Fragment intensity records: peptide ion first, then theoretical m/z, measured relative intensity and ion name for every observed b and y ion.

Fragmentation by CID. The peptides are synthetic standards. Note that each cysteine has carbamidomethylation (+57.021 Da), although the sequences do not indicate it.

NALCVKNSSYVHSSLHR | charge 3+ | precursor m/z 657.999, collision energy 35
299.17 30 b3
300.17 7 y5^2+
312.18 10 y2
368.70 51 y6^2+
400.71 6 b7^2+
418.23 13 y7^2+
425.26 10 y3
444.22 4 b8^2+
459.20 12 b4
487.74 12 b9^2+
499.76 10 y8^2+
512.29 46 y4
543.28 25 y9^2+
558.27 22 b5
569.27 13 b10^2+
586.79 10 y10^2+
599.33 100 y5
618.81 7 b11^2+
643.82 45 y11^2+
686.37 4 b6
687.34 34 b12^2+
707.86 76 y12^2+
730.85 30 b13^2+
736.38 88 y6
757.40 55 y13^2+
774.37 7 b14^2+
800.41 4 b7
830.91 10 b15^2+
835.45 16 y7
837.41 84 y14^2+
887.44 1 b8
893.95 79 y15^2+
899.44 46 b16^2+
929.47 7 y16^2+
974.47 10 b9
998.52 7 y8
1085.55 3 y9
1137.54 12 b10
1172.58 3 y10
1236.60 21 b11
1286.62 3 y11

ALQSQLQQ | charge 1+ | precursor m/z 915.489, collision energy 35
275.14 1 y2
313.19 5 b3
388.22 5 y3
400.22 8 b4
516.28 3 y4
528.28 26 b5
603.31 15 y5
641.36 100 b6
731.37 13 y6
769.42 67 b7

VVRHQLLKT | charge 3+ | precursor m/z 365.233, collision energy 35
120.07 18 y1
199.14 11 b2
246.66 25 b4^2+
248.16 14 y2
301.70 14 y5^2+
310.68 54 b5^2+
355.25 11 b3
423.77 43 b7^2+
448.28 100 y7^2+
474.33 21 y4
487.82 79 b8^2+
492.30 68 b4
497.81 93 y8^2+
602.39 7 y5
620.36 7 b5
733.45 7 b6
846.53 18 b7

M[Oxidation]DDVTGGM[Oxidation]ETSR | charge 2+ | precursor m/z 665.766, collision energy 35
262.15 3 y2
263.07 11 b2
363.20 4 y3
378.10 27 b3
427.69 1 y8^2+
477.16 30 b4
492.24 9 y4
534.73 1 y10^2+
578.21 19 b5
635.23 9 b6
639.28 5 y5
692.26 1 b7
696.30 14 y6
753.32 65 y7
839.29 3 b8
854.37 100 y8
953.44 14 y9
968.33 4 b9
1068.46 8 y10
1069.38 8 b10
1156.41 2 b11

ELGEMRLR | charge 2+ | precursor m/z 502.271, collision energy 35
175.12 35 y1
243.13 27 b2
288.20 43 y2
300.16 4 b3
352.70 5 y5^2+
358.67 3 b6^2+
381.21 37 y6^2+
415.22 10 b7^2+
429.20 12 b4
437.75 100 y7^2+
444.30 13 y3
560.24 8 b5
575.34 13 y4
704.39 2 y5
716.34 9 b6
761.41 31 y6
829.42 16 b7
874.49 13 y7

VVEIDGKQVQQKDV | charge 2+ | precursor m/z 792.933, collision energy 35
328.19 10 b3
361.21 6 y3
441.27 2 b4
489.27 6 y4
515.29 11 y9^2+
556.30 8 b5
572.80 5 y10^2+
613.32 5 b6
617.33 8 y5
629.34 14 y11^2+
676.88 7 b12^2+
693.86 33 y12^2+
716.39 9 y6
734.39 100 b13^2+
741.41 6 b7
743.40 33 y13^2+
844.45 7 y7
869.47 7 b8
968.54 19 b9
972.55 3 y8
1029.57 32 y9
1096.60 17 b10
1144.60 18 y10
1224.66 16 b11
1257.68 7 y11
1386.72 5 y12

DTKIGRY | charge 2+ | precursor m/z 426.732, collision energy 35
182.08 5 y1
217.08 2 b2
229.63 6 b4^2+
318.70 27 y5^2+
336.20 5 b6^2+
338.18 1 y2
345.18 13 b3
369.22 100 y6^2+
395.20 28 y3
458.26 7 b4
508.29 52 y4
636.38 7 y5
671.38 2 b6

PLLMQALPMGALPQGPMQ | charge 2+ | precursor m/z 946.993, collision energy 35
324.23 1 b3
375.17 2 y3
432.19 5 y4
583.33 4 b5
654.36 6 b6
657.30 84 y6
767.45 67 b7
770.39 30 y7
841.42 2 y8
864.50 2 b8
898.45 7 y9
995.54 7 b9
1052.56 2 b10
1123.60 27 b11
1126.54 100 y11
1236.68 88 b12
1239.62 6 y12
1310.66 2 y13
1438.72 1 y14
1461.80 4 b14
1518.82 2 b15
1569.76 2 y15

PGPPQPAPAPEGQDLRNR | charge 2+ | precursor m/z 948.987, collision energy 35
289.16 5 y2
349.19 5 b4
445.26 2 y3
477.25 31 b5
542.78 6 y9^2+
558.35 81 y4
574.30 3 b6
626.82 9 y11^2+
645.34 27 b7
673.37 6 y5
710.87 20 y13^2+
742.39 3 b8
774.90 3 y14^2+
801.43 3 y6
804.91 3 b16^2+
813.43 25 b9
823.42 15 y15^2+
858.45 56 y7
861.93 5 b17^2+
871.95 97 y16^2+
900.46 30 y17^2+
910.48 9 b10
1039.52 49 b11
1084.55 11 y9
1096.54 8 b12
1155.59 2 y10
1224.60 6 b13
1252.64 17 y11
1323.68 2 y12
1339.63 100 b14
1420.73 13 y13
1452.71 3 b15
1608.81 5 b16
1645.84 2 y15
1722.86 14 b17

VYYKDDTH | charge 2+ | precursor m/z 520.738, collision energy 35
156.08 7 y1
244.09 3 y4^2+
257.12 39 y2
263.14 15 b2
372.15 5 y3
389.67 40 y6^2+
426.20 4 b3
443.20 18 b7^2+
471.20 27 y7^2+
487.18 13 y4
554.30 2 b4
615.27 15 y5
669.32 4 b5
778.34 100 y6
784.35 62 b6
885.40 12 b7
941.40 2 y7

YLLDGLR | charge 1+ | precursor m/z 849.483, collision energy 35
277.15 2 b2
345.22 100 y3
460.25 3 y4
505.27 2 b4
562.29 4 b5
573.34 3 y5
675.37 2 b6
686.42 1 y6

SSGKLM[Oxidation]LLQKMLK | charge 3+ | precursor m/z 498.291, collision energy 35
147.11 4 y1
175.07 6 b2
260.20 3 y2
310.66 5 b6^2+
367.20 5 b7^2+
380.74 5 y6^2+
391.24 6 y3
423.74 8 b8^2+
437.28 4 y7^2+
473.27 4 b5
487.77 5 b9^2+
519.33 5 y4
551.82 4 b10^2+
567.34 21 y9^2+
617.34 14 b11^2+
620.31 8 b6
631.39 8 y10^2+
647.39 24 y5
659.90 100 y11^2+
673.88 19 b12^2+
703.42 28 y12^2+
733.39 17 b7
760.47 5 y6
846.48 3 b8
873.56 3 y7
974.53 3 b9

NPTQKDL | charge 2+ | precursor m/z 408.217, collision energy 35
132.10 8 y1
212.10 27 b2
247.13 8 y2
302.67 19 y5^2+
313.15 8 b3
342.67 19 b6^2+
351.20 100 y6^2+
375.22 12 y3
503.28 19 y4
569.30 8 b5
604.33 27 y5
684.33 12 b6